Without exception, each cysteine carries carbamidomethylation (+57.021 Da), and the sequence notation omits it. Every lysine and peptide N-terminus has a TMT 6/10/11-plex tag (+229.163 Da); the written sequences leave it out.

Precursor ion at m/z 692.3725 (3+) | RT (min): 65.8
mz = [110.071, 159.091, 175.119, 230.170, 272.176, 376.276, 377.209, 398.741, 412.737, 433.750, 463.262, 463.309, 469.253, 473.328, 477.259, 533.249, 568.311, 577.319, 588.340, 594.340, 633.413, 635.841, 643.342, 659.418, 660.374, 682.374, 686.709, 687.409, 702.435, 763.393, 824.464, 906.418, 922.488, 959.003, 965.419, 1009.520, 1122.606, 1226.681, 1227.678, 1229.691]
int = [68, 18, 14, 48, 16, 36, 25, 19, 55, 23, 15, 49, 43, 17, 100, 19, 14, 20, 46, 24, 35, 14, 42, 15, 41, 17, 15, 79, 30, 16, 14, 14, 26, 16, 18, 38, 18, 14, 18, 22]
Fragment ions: 376.276 (y_1), 463.309 (y_2), 633.413 (y_4), 922.488 (y_6), 1009.520 (y_7), 1122.606 (y_8), 588.340 (b_3), 687.409 (b_4), 824.464 (b_5), 412.737 (b_5^2+), 477.259 (b_6^2+), 577.319 (b_8^2+), 568.311 (b_8-H2O^2+), 110.071 (immonium H), 230.170 (intact tag)
Putative IDs:
1) MVQVHELSCEGISK, 0.99
Modified residues: only the fixed ones | Calculated mass: 2074.0957 Da | Bond coverage: 9 of 13 | Protein: Protein transport protein SEC23 (SEC23B, A0ABI7VWI9) | Neutral mass: 2074.096 Da

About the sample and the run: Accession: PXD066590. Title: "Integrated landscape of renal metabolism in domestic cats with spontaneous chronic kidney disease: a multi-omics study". Sample source (organism): Felis catus. Sample conditions: material: kidney medulla. Digestion: trypsin. The instrument in this experiment was Orbitrap Fusion Lumos.